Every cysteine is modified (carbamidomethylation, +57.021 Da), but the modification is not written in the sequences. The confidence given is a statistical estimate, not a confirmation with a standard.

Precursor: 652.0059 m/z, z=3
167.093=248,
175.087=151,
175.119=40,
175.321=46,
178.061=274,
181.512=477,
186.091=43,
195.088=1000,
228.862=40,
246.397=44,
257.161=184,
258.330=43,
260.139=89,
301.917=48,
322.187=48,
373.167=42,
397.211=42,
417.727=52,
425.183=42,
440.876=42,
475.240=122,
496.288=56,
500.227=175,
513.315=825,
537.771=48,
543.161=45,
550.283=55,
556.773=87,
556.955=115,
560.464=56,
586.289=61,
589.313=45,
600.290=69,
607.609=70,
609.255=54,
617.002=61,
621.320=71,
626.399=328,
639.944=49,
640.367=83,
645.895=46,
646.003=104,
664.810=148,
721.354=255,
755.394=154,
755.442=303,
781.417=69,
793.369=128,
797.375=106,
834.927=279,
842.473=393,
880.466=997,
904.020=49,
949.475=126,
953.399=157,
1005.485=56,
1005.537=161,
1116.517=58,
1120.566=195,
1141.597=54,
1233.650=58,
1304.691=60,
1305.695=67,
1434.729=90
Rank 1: GHPTKEALDYSELPIQR
Posterior probability: 99%
Lower-ranked matches: none
Chemical formula: C86H136N24O28
Calculated mass: 1952.9956 Da
Bond coverage: 11 of 16
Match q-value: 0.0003
Protein match: Uncharacterized protein (CHLRE_03g176600v5, A0A2K3DXH3)
Protein positions: 18-34
Assignments:
* 195.09 = b2
* 880.47 = y15²⁺
* 513.32 = y4
* 842.47 = y7
* 626.40 = y5
* 755.44 = y6
* 167.09 = a2
* 1120.57 = y9
* 257.16 = y4²⁺
* 1005.54 = y8
* 664.81 = b12²⁺
* 949.48 = b9
* 475.24 = b9²⁺
* 646.00 = precursor-H2O³⁺
* 556.77 = b10²⁺
* 640.37 = internal-PTKEAL
* 781.42 = y13²⁺
* 600.29 = b11²⁺
* 1305.70 = y11 iso1
* 1304.69 = y11
* 1233.65 = y10
* 496.29 = y4-NH3
* 417.73 = b8²⁺
* 175.12 = y1

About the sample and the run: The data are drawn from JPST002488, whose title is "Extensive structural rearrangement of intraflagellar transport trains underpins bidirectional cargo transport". Sample origin: Chlamydomonas reinhardtii. The study determines the structure of retrograde intraflagellar transport trains in Chlamydomonas cilia using cryo-electron tomography and in situ cross-linking mass spectrometry. Cilia from a temperature-sensitive dynein-2 mutant, shifted to the restrictive temperature to enrich retrograde trains, were cross-linked with DSSO during deciliation. Size-exclusion fractions of the digest were analysed by LC-MS in two independent preparations. Recorded for this sample: strain: CC-4422 (dhc1b-3, mt+); genotype: dhc1b-3 temperature-sensitive dynein-2 heavy chain mutant; material: cilia; treatment: 34 °C for 10 hours, in situ DSSO cross-linking; medium: Tris-acetate-phosphate (TAP); extract: DSSO cross-linked peptides, size exclusion chromatography fraction; fraction: SEC B12. Digest: trypsin. Instrument = Orbitrap Eclipse.